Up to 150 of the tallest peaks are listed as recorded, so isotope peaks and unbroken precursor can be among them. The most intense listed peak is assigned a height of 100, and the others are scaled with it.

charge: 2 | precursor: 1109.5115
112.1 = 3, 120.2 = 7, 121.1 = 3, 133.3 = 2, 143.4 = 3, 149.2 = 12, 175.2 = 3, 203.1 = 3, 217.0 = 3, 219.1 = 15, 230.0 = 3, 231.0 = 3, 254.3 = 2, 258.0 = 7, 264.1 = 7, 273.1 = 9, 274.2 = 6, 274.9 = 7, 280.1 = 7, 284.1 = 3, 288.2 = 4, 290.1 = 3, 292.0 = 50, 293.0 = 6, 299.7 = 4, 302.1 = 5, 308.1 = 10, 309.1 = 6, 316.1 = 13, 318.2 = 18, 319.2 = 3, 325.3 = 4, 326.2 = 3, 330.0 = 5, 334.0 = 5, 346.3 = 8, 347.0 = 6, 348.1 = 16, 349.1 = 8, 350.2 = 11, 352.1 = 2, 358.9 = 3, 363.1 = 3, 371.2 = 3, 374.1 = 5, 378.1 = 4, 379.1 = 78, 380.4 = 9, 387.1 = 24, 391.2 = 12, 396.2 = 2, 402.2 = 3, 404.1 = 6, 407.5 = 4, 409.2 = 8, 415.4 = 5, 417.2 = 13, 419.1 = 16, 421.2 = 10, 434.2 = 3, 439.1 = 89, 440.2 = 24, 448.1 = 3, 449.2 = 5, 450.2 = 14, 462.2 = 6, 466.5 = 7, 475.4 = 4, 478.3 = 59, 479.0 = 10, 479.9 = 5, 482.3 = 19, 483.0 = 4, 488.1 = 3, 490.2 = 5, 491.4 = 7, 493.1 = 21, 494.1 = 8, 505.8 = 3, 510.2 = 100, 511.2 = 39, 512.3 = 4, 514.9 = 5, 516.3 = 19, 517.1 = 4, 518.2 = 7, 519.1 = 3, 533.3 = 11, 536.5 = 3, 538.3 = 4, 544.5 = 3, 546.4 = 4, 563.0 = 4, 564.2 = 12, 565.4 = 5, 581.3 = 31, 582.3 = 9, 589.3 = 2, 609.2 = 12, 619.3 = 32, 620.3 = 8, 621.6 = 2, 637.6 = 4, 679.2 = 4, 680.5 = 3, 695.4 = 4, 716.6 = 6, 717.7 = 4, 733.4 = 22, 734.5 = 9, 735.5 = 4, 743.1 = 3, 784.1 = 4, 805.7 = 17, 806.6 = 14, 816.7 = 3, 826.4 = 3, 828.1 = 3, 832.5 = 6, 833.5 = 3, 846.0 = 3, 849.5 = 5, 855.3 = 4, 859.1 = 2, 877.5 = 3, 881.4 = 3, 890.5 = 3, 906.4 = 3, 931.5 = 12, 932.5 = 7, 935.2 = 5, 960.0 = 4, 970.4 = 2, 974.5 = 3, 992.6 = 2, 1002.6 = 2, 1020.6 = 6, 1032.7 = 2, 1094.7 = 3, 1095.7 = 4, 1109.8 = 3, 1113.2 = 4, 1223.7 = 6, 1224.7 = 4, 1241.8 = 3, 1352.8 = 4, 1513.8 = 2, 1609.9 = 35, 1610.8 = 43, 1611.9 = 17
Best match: MC[Carbamidomethyl]FAVPC[Carbamidomethyl]EEYVVNPIYAR (0.99)
Modifications: carbamidomethylation on C2 and carbamidomethylation on C7
Molecular formula: C99H148N24O28S3
Calculated monoisotopic mass: 2217.0057 Da
Bond coverage: 12 of 17
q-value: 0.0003
Protein: Citrate synthase (gltA, A0A1S1NWJ6)
Position in protein: 201-218
Species: Methylorubrum extorquens
What each peak is:
- 175.2: y1
- 409.2: y3
- 619.3: y5
- 733.4: y6
- 832.5: y7
- 931.5: y8
- 1094.7: y9
- 1223.7: y10
- 1609.9: y13
- 805.7: y13(2+)
- 292.0: b2
- 439.1: b3
- 510.2: b4
- 609.2: b5
- 391.2: y3-H2O
- 421.2: b3-H2O
- 493.1: b4-NH3
- 264.1: a2
- 482.3: a4
- 581.3: a5
- 120.2: imm. F
- 440.2: b3+i
- 494.1: b4-NH3+i
- 511.2: b4+i
- 620.3: y5+i
- 734.5: y6+i
- 833.5: y7+i
- 932.5: y8+i
- 1224.7: y10+i
- 1610.8: y13+i

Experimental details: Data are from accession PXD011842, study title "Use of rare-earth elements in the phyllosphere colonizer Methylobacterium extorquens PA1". Sampled organism(s): Methylorubrum extorquens PA1. Experimental condition: strain: PA1; material: bacterial cells. The proteins were cleaved with trypsin. Instrument = Orbitrap Fusion; fragmentation = HCD. Low-resolution MS/MS; allow 0.5 m/z on fragment masses.